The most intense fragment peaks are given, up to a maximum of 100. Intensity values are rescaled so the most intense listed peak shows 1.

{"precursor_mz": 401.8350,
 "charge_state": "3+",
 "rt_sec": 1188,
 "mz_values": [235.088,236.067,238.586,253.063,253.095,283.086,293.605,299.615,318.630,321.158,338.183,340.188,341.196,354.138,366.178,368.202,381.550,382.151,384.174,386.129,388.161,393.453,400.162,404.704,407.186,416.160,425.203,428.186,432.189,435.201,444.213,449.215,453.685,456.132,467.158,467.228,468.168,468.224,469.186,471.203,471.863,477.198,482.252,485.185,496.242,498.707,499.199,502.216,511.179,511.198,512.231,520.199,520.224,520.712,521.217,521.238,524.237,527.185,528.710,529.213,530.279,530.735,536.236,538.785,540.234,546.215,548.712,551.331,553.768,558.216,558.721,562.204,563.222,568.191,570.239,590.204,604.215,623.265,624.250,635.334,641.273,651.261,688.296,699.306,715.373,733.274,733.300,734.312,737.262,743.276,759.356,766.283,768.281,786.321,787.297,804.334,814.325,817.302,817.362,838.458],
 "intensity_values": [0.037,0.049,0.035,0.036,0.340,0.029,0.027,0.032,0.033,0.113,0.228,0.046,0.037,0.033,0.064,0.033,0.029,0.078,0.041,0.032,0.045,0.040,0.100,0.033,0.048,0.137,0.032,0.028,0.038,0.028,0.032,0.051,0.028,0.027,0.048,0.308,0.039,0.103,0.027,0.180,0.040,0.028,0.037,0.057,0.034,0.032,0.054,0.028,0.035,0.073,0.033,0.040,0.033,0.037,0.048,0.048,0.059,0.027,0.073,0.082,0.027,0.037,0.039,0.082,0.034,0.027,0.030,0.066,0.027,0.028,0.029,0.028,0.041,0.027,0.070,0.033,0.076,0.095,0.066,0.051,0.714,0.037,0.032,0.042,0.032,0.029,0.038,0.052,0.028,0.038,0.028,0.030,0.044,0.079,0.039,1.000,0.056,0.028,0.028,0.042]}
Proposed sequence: FDHYC(pam)EYR
Estimated confidence: 99%
Chemical formula: C54H70N14O16S
Precursor error: +1.4 ppm
Intensity explained: 57%
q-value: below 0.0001
Species: Homo sapiens
Neutral mass: 1202.483 Da
Peptide ends: one end was not made by the enzyme
Labelled peaks: [(804.334, "y5"), (641.273, "y4"), (253.095, "DH internal"), (467.228, "y3"), (338.183, "y2"), (471.203, "y6^2+"), (416.160, "DHY internal"), (321.158, "y2-NH3"), (400.162, "b3"), (623.265, "y4-H2O"), (529.213, "y7^2+ iso1"), (786.321, "y5-H2O"), (382.151, "b3-H2O"), (604.215, "HYC(pam)E internal"), (528.710, "y7^2+"), (624.250, "y4-NH3"), (449.215, "y3-H2O"), (467.158, "YC(pam)E internal"), (563.222, "b4"), (520.199, "y7-NH3^2+"), (787.297, "y5-NH3"), (590.204, "DHYC(pam) internal"), (737.262, "b5")]

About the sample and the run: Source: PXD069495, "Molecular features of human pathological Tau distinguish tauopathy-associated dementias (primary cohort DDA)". The sample derives from Homo sapiens. Recorded for this sample: material: cerebral cortex; clinical group: chronic traumatic encephalopathy; extract: sarkosyl-insoluble fraction. The digestion used trypsin. Instrument = timsTOF Pro.